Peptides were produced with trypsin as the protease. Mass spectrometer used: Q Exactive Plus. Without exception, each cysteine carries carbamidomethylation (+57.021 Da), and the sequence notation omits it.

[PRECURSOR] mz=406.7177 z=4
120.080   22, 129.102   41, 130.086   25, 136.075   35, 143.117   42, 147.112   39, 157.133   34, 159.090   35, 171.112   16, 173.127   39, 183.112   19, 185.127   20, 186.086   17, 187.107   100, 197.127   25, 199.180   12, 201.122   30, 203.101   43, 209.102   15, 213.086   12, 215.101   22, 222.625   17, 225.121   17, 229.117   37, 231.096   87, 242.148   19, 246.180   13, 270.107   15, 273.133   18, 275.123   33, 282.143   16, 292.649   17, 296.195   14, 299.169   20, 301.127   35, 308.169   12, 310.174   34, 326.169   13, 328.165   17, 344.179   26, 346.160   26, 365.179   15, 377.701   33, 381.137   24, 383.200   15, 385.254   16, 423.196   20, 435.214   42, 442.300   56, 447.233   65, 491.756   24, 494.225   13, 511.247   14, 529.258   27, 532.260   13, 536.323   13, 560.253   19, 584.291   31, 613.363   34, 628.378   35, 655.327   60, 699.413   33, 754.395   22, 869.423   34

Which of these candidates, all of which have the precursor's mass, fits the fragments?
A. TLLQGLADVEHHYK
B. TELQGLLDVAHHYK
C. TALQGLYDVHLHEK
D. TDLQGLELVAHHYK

B fits best. b and y ions that find a matching peak: 5 for A, 15 for B, 1 for C and 9 for D.

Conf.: 99%
What each peak is: 231.10 b2, 447.23 y3, 655.33 y5, 203.10 a2, 435.21 y7^2+, 129.10 y1-H2O, 147.11 y1, 136.08 imm Y, 310.17 y2, 869.42 y7, 377.70 y6^2+, 584.29 y4, 529.26 b5, 344.18 b3, 346.16 int(AHH), 130.09 y1-NH3, 491.76 y8^2+, 754.40 y6, 299.17 int(LQG), 423.20 int(DVAH), 328.17 y5^2+, 292.65 y4^2+, 511.25 b5-H2O, 326.17 b3-H2O, 213.09 b2-H2O, 308.17 int(VAH)